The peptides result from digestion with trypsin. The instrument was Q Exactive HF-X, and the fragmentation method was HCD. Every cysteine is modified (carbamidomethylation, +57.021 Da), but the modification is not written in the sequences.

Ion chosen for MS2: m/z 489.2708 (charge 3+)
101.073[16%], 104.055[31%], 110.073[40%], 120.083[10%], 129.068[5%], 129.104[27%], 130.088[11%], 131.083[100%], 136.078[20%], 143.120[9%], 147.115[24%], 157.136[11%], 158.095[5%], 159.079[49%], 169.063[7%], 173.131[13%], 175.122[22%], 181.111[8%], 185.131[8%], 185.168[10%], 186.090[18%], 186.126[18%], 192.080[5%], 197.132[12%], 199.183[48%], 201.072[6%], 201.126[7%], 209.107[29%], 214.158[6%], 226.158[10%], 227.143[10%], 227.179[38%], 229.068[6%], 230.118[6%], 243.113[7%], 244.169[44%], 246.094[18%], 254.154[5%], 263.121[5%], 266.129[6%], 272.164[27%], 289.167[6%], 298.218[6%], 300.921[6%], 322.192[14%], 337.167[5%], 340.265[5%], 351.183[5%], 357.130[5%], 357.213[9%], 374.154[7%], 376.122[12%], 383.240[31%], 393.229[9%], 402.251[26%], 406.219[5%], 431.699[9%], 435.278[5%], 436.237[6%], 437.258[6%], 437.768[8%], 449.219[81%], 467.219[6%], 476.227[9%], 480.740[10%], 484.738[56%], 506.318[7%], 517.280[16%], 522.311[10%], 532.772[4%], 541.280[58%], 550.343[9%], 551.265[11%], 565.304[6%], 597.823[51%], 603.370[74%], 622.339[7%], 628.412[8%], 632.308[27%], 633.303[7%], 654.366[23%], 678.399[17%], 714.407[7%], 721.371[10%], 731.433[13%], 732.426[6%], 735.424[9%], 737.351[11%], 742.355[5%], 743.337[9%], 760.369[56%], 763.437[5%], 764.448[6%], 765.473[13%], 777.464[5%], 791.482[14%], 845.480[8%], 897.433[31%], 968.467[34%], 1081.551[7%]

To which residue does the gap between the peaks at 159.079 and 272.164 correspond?
Delta = 113.085; match: leucine or isoleucine (L/I) (residue mass 113.084).

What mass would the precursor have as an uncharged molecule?
The expression (m/z − 1.00728) × 3 evaluates to 1464.791 Da.

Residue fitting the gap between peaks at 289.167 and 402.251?
Delta = 113.084; match: leucine or isoleucine (L/I) (residue mass 113.084).

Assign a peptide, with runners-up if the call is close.
SALLIAHQDDINR (firm, 99%)

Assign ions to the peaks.
y1: 175.122
y2: 289.167
y3: 402.251
y4: 517.280
y5: 632.308
y6: 760.369
y7: 897.433
y7++: 449.219
y8: 968.467
y8++: 484.738
y9: 1081.551
y9++: 541.280
y10++: 597.823
y11++: 654.366
b2: 159.079
b3: 272.164
y1-NH3: 158.095
y6-H2O: 742.355
y6-NH3: 743.337
y8-NH3++: 476.227
b3-H2O: 254.154
a2: 131.083
a3: 244.169
AL-CO internal: 157.136
AH-CO internal: 181.111
AL internal: 185.131
LL-CO internal: 199.183
AH internal: 209.107
LL internal: 227.179
HQ internal: 266.129
ALL internal: 298.218
AHQ internal: 337.167
LLI internal: 340.265
LIAH internal: 435.278
Q immonium: 101.073
H immonium: 110.073
Another precursor seems to contribute: MNQPLAFR (2+, m/z 488.76): b2 246.094, y2 322.192, b3 374.154, y3 393.229, y4 506.318, y5 603.370, y6 731.433, y7 845.480